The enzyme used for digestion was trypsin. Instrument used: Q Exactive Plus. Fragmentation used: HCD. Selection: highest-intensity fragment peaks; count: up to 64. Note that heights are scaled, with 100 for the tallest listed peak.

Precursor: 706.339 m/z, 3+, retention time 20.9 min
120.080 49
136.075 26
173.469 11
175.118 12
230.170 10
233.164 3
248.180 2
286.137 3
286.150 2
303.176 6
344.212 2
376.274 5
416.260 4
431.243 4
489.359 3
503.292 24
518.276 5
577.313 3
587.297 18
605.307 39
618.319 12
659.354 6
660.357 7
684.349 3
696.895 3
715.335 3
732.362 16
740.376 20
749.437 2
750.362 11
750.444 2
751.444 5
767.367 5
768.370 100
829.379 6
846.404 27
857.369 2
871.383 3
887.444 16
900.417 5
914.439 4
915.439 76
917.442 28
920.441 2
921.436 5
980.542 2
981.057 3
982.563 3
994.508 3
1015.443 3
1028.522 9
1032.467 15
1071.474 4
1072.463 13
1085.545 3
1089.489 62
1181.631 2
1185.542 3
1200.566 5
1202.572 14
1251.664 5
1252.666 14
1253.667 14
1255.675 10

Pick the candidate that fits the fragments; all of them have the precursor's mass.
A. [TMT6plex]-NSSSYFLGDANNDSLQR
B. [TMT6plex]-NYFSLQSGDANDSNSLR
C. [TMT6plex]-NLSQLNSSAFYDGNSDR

A, that is, [TMT6plex]-NSSSYFLGDANNDSLQR.

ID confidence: 0.99
Identified fragments:
mz,ion
120.080,imm(F)
136.075,imm(Y)
175.118,y1
230.170,whole tag
286.137,internal-LGD
286.150,y2-NH3
303.176,y2
344.212,b1
416.260,y3
431.243,b2
503.292,y4
518.276,b3
577.313,a4
587.297,b4-H2O
605.307,b4
618.319,y5
715.335,y6-NH3
732.362,y6
740.376,a5
750.362,b5-H2O
768.370,b5
829.379,y7-NH3
846.404,y7
887.444,a6
900.417,y8-NH3
915.439,b6
917.442,y8
1015.443,y9-NH3
1028.522,b7
1032.467,y9
1071.474,y10-H2O
1072.463,y10-NH3
1085.545,b8
1089.489,y10
1185.542,y11-NH3
1200.566,b9
1202.572,y11